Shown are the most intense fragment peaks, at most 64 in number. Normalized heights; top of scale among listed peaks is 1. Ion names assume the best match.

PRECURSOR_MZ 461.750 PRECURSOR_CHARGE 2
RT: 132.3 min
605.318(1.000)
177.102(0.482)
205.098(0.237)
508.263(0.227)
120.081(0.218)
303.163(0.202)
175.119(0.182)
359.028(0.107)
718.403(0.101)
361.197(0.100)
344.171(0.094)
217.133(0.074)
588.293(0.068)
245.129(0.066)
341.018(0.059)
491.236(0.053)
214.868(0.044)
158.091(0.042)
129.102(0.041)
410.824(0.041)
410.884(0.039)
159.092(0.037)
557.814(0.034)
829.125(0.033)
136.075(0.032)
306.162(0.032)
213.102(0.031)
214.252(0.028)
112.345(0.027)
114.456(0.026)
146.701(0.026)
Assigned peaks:
  175.119 y1
  361.197 y2
  508.263 y3
  605.318 y4
  303.163 y4 2+
  718.403 y5
  205.098 b2
  158.091 y1-NH3
  344.171 y2-NH3
  491.236 y3-NH3
  588.293 y4-NH3
  177.102 a2
  217.133 int PF-CO
  245.129 int PF
  120.081 imm. F
  159.092 imm. W
Call: GFLPFWR (very strong, 99%)
Formula: C48H63N11O8
Calculated mass: 921.4861 Da
Share of listed intensity explained: 84%
Termini: one end was not made by the enzyme
Order not fixed by the main ion series: G1-F2

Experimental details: Source organism: Dreissena rostriformis bugensis. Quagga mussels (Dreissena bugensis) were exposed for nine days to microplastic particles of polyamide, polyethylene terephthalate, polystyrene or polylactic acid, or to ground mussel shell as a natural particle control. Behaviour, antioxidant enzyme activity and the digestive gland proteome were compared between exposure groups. Sample details: material: digestive gland. Proteins were subjected to digestion with trypsin. Instrument used: Q Exactive HF-X.